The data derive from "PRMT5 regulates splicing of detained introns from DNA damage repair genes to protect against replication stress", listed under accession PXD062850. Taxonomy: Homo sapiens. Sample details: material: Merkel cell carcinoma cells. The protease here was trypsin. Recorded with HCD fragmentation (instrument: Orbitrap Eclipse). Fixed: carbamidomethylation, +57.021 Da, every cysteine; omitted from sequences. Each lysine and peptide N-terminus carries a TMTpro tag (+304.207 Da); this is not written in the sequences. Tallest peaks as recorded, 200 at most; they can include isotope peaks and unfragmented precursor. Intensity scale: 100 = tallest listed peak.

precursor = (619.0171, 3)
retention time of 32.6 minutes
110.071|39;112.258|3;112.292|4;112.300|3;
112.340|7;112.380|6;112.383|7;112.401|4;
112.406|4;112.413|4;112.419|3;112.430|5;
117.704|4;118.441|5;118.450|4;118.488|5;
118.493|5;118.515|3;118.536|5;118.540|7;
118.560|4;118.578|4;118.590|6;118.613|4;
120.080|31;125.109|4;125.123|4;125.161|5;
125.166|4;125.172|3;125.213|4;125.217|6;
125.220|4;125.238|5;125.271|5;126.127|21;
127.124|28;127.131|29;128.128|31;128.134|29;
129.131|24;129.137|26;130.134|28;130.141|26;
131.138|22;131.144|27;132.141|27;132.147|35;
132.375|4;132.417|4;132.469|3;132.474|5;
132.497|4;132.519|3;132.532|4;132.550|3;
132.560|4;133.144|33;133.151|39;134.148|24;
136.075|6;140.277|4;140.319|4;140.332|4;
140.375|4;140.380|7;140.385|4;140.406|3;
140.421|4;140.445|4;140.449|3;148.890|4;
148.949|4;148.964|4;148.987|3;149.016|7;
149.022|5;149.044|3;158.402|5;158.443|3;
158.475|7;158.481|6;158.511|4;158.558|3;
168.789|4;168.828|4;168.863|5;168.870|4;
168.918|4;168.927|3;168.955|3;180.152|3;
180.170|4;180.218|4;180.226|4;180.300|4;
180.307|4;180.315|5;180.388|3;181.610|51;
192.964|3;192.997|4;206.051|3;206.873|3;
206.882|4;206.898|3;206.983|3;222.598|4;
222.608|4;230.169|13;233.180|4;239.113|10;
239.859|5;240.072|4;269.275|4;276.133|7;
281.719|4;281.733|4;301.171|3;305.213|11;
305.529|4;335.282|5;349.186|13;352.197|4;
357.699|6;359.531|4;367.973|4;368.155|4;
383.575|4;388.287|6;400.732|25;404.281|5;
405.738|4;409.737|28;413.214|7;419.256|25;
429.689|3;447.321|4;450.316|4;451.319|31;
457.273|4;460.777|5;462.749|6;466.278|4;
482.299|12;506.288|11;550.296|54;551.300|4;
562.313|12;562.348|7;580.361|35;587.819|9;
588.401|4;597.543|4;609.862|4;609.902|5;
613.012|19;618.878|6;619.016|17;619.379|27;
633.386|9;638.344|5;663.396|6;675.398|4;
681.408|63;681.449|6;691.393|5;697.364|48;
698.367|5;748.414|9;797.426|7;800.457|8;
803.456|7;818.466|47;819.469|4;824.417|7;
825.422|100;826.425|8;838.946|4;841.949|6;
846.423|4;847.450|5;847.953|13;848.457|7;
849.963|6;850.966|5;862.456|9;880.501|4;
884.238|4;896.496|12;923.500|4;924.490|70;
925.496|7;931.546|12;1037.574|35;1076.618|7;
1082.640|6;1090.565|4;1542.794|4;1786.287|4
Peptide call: NMFQVIHTEK
Certainty: 99%
Chemical formula: C71[13C]14H137N17[15N]4O22S | Theoretical neutral mass: 1854.0319 Da | Precursor error: -1.3 ppm | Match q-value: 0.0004 | Protein match: Ras GTPase-activating protein 2 (RASA2, Q15283) | Protein positions: 673-682 | Species: Homo sapiens | Order not fixed by the main ion series: none
Interpreted peaks:
b4: 825.422
b5: 924.490
y3: 681.408
b2: 550.296
b3: 697.364
y4: 818.466
imm. H: 110.071
tag reporter: 133.151
b6: 1037.574
tag reporter: 132.147
y2: 580.361
tag reporter: 133.144
y1: 451.319
tag reporter: 128.128
imm. F: 120.080
tag reporter: 127.131
tag reporter: 128.134
tag reporter: 130.134
y4++: 409.737
tag reporter: 127.124
tag reporter: 131.144
tag reporter: 132.141
tag reporter: 130.141
tag reporter: 129.137
y4-H2O++: 400.732
b1: 419.256
tag reporter: 134.148
tag reporter: 129.131
tag reporter: 131.138
tag reporter: 126.127
p-H2O+++: 613.012
p+++: 619.016
a5: 896.496
y5: 931.546
cleaved tag: 305.213
HT internal: 239.113
b7++: 587.819
y4-H2O: 800.457
b4 isotope: 826.425
a4: 797.426
b5 isotope: 925.496
FQ internal: 276.133
y2-H2O: 562.348
y3-H2O: 663.396
b8++: 638.344
b3 isotope: 698.367
IHT internal: 352.197
HTE internal: 368.155
y4 isotope: 819.469
y5++: 466.278
b2 isotope: 551.300
y5-H2O++: 457.273